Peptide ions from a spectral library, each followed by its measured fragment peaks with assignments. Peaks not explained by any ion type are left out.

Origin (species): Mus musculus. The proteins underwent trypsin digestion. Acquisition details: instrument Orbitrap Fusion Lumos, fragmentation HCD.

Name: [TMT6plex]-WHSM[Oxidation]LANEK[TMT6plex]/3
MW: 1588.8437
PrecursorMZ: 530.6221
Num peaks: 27
230.170 68 tag ion
235.074 6 int. SM[Oxidation]
277.158 49 b2(2+)
311.668 87 b3-H2O(2+)
320.674 97 b3(2+)
376.276 73 y1
385.186 67 b4-H2O(2+)
388.254 9 a1
394.191 85 b4(2+)
416.249 24 b1
450.734 13 b5(2+)
487.307 13 y2-H2O
505.318 41 y2
525.313 16 a2
553.308 47 b2
602.334 14 y3-NH3
619.361 100 y3
622.329 11 b3-H2O
640.339 25 b3
672.388 4 y4-H2O
673.371 11 y4-NH3
690.397 69 y4
723.376 14 b4-CH4SO
787.374 13 b4
803.481 24 y5
836.460 5 b5-CH4SO
886.520 6 y6-CH4SO
Estimated probability: 0.99

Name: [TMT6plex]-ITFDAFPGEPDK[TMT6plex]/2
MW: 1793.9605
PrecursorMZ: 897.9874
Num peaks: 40
120.081 4 imm. F
155.081 3 int. PG
230.170 90 tag ion
284.124 7 int. PGE
315.259 22 a1
334.140 3 int. FDA
343.254 32 b1
364.151 5 int. TFD
376.276 61 y1
416.307 3 a2
426.291 2 b2-H2O
431.193 3 int. DAFP
435.188 3 int. TFDA
444.302 19 b2
491.303 4 y2
496.204 5 int. PGEPD
563.375 5 a3
588.356 76 y3
591.371 9 b3
688.389 2 b4-H2O
699.387 4 y4-H2O
706.397 100 b4
717.398 5 y4
749.439 7 a5
774.419 8 y5
777.434 62 b5
853.461 5 y6-H2O
871.472 87 y6
888.982 3 parent-H2O(2+)
924.502 43 b6
1018.540 11 y7
1021.556 2 b7
1078.578 5 b8
1089.577 13 y8
1179.623 6 a9
1204.603 4 y9
1207.618 13 b9
1351.670 4 y10
1419.698 5 b11
1452.719 6 y11
Estimated probability: 0.99